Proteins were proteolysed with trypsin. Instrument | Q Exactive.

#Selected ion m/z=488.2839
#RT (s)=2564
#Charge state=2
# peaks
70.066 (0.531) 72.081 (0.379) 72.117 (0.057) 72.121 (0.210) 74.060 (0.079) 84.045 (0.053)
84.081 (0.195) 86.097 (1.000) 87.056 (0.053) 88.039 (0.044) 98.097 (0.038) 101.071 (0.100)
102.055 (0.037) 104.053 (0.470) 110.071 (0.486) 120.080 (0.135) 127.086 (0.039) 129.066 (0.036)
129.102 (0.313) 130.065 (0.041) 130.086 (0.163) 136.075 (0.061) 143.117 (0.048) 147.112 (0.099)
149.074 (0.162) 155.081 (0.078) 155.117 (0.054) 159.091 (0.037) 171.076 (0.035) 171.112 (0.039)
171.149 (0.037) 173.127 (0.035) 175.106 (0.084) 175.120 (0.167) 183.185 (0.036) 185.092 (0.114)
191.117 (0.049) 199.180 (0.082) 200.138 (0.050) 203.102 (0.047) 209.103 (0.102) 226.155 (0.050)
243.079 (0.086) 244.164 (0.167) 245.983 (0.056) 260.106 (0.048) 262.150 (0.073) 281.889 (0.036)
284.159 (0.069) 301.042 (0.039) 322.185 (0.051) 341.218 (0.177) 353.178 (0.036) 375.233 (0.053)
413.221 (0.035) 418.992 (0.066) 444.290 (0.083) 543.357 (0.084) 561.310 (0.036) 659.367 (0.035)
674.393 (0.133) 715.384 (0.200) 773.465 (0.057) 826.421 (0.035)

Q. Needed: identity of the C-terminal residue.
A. Arginine, i.e. R.

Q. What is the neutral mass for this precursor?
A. With 1.00728 as the proton mass, (m/z − 1.00728) × 2 = 974.553 Da.

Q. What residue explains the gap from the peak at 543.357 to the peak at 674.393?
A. They sit 131.036 apart, and that matches methionine (M) (residue mass 131.040).

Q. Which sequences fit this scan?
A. TTVMVGLVR, probability 99%

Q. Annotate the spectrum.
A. V immonium (72.08), a1 (74.06), L/I immonium (86.10), M immonium (104.05), a2 (175.11), y1 (175.12), b2-H2O (185.09), b2 (203.10), b3-H2O (284.16), y4 (444.29), y5 (543.36), y6 (674.39), y7 (773.47)

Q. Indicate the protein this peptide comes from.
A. Cobyrinate a,c-diamide synthase (cobB, A0A0K2GAQ6), residues 18 to 26.